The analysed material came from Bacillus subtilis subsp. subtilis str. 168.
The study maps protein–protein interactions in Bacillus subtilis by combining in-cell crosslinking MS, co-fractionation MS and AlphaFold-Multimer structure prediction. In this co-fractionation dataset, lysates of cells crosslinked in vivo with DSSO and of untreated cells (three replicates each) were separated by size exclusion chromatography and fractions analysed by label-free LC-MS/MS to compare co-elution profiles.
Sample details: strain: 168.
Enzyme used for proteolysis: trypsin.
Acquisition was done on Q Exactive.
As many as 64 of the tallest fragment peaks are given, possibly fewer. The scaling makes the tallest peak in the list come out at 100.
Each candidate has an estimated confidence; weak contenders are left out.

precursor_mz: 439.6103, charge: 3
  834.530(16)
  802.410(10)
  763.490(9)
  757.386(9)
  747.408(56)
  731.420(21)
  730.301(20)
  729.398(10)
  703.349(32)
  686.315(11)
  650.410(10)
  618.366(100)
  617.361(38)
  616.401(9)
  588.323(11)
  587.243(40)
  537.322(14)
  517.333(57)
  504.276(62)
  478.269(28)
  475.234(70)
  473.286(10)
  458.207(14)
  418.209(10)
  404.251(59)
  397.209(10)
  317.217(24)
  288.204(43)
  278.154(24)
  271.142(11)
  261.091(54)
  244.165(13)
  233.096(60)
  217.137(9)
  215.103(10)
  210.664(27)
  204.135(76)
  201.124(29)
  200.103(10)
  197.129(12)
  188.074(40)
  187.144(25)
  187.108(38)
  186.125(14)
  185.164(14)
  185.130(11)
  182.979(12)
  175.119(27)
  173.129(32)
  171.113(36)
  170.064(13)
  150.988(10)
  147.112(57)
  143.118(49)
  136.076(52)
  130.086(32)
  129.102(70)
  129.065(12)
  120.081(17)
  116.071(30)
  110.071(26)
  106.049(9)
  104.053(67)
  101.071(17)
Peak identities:
147.112,y1
244.165,y2
537.322,y4
650.410,y5
763.490,y6
834.530,y7
171.113,b2
129.102,y1-H2O
130.086,y1-NH3
473.286,y8-NH3²⁺
143.118,a2
101.071,immonium Q
110.071,immonium H
Top hit: LGIAQAILHRPK
Match probability: 0.90
Mods: none | Formula: C60H105N19O14 | Calculated monoisotopic mass: 1315.8088 Da | Mass error: +0.2 ppm | Matched intensity: 19% | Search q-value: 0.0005 | From protein: Uncharacterized ABC transporter ATP-binding protein YdbJ (ydbJ, P96605) | Location: 142-153 | Precursor neutral mass: 1315.809 Da